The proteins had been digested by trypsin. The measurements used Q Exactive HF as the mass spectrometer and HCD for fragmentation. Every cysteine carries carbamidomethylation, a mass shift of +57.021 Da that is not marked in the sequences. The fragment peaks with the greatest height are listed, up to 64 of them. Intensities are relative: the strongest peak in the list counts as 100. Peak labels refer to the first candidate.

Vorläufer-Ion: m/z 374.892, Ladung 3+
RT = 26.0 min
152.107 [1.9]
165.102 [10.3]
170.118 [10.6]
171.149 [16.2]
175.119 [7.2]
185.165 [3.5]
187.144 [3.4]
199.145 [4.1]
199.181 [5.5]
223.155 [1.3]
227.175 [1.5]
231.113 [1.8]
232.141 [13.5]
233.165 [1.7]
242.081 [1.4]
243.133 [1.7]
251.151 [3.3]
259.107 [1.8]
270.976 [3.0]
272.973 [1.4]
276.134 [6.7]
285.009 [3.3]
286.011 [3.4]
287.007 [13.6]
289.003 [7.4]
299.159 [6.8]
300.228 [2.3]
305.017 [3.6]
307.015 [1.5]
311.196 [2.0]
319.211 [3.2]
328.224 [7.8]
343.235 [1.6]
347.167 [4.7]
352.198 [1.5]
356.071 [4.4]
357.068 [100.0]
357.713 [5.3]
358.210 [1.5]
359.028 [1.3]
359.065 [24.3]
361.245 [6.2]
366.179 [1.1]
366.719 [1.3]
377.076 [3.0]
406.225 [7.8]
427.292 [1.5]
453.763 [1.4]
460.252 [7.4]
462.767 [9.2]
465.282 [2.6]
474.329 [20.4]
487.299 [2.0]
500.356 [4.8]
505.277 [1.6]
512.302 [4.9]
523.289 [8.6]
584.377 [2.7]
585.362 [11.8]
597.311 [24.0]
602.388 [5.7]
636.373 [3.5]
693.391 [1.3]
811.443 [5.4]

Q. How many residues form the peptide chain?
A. A total of 9 residues.

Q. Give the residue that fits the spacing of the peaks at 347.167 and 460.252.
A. Gap: 113.085 | Match: leucine or isoleucine (L/I) | Residue mass: 113.084

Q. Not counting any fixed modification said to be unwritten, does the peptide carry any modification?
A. Yes. Reportable: hydroxyisobutyrylation on K4.

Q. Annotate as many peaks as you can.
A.
175.12	y(1)+ +R
232.14	y(2)+ +G
347.17	y(3)+ +D
460.25	y(4)+ +L
597.31	y(5)+ +H
299.16	y(5)++
811.44	y(6)+ +K(hib)
406.23	y(6)++
462.77	y(7)++ +L
512.30	y(8)++ +V
199.15	b(2)+ +VV
453.76	y(7)-H2O++
171.15	a(2)+
366.18	HLD internal
427.29	VLK(hib) internal
465.28	LK(hib)H internal

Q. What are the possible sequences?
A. VVLK(hib)HLDGR - 90%

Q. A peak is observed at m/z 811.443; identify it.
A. The peak at m/z 811.443 belongs to y(6)+, i.e. the last 6 residues (KHLDGR), charge 1+.